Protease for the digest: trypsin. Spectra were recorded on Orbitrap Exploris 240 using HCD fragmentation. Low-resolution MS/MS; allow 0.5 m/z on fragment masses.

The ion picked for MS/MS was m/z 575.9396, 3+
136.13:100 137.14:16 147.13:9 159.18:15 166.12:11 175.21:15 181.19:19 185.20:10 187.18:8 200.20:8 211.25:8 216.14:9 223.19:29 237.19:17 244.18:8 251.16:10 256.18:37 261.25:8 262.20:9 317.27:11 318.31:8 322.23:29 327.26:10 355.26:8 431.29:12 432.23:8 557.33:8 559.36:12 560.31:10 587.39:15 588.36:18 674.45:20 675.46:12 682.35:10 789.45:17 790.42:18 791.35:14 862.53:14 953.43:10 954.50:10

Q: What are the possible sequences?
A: {"SKGEATVTYDDQNAAR": "very high"}

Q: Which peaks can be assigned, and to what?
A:
y1: 175.21
y3: 317.27
y3^2+: 159.18
y4: 431.29
y5: 559.36
y6: 674.45
y7: 789.45
b2: 216.14
b5^2+: 237.19
b3-17: 256.18
b6-17: 557.33
immonium Y: 136.13